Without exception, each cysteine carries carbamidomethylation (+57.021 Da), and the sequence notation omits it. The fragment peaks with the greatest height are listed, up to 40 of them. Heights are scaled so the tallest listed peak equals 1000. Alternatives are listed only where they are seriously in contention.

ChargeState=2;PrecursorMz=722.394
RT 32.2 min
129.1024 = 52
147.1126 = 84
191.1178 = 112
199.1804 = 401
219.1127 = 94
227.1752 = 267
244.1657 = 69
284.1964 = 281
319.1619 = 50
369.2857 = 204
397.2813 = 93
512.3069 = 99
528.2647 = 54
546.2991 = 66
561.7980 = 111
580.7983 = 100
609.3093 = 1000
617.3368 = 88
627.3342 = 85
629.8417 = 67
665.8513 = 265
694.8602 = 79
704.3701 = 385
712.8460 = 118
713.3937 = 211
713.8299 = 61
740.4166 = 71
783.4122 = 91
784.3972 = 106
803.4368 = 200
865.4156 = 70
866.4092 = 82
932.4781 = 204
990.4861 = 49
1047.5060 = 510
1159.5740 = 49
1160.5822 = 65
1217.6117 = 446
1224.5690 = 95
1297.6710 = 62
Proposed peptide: LIGIDEVSAARGDK
Estimated confidence: 99%
Mods: none; Calculated monoisotopic mass: 1442.7729 Da; Share of listed intensity explained: 79%; Bond coverage: 11 of 13; Measured neutral mass: 1442.773 Da; Residues whose order the peaks leave open: A10-R11, G12-D13
Peak annotations: 129.1024 [y(1)-H2O], 147.1126 [y(1)], 199.1804 [a(2)], 227.1752 [b(2)], 284.1964 [b(3)], 319.1619 [y(3)], 369.2857 [a(4)], 397.2813 [b(4)], 512.3069 [b(5)], 546.2991 [y(5)], 580.7983 [y(11)++], 609.3093 [y(12)++], 617.3368 [y(6)], 665.8513 [y(13)++], 704.3701 [y(7)], 713.3937 [precursor-H2O++], 740.4166 [b(7)], 803.4368 [y(8)], 932.4781 [y(9)], 1047.5060 [y(10)], 1160.5822 [y(11)], 1217.6117 [y(12)], 1297.6710 [b(13)]

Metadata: The spectra were recorded with HCD fragmentation. These are synthetic peptides, not a digest.